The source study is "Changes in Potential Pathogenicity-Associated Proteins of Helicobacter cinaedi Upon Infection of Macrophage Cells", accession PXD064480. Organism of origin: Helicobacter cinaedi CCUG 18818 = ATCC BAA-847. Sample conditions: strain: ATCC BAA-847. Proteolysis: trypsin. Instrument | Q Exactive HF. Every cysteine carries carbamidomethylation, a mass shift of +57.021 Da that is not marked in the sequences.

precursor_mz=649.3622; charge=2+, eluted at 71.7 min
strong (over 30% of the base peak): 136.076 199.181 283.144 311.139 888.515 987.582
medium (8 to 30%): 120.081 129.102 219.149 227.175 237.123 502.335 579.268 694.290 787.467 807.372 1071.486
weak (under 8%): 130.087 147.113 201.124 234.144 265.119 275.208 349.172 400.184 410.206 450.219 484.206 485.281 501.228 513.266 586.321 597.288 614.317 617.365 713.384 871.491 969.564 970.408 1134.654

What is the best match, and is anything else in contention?
YFVTGLDNLKK
Certainty: 99%

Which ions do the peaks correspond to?
147.113 y(1)
275.208 y(2)
502.335 y(4)
617.365 y(5)
787.467 y(7)
888.515 y(8)
987.582 y(9)
1134.654 y(10)
311.139 b(2)
410.206 b(3)
129.102 y(1)-H2O
130.087 y(1)-NH3
871.491 y(8)-NH3
969.564 y(9)-H2O
283.144 a(2)
201.124 int VT
400.184 int GLDN
120.081 immonium F
136.076 immonium Y

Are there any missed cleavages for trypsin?
Yes, 1: after K10.

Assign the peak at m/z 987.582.
The identity of the m/z 987.582 peak is y(9): the last 9 residues (VTGLDNLKK), charge 1+.

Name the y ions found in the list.
y1, y2, y4, y5, y7, y8, y9 and y10.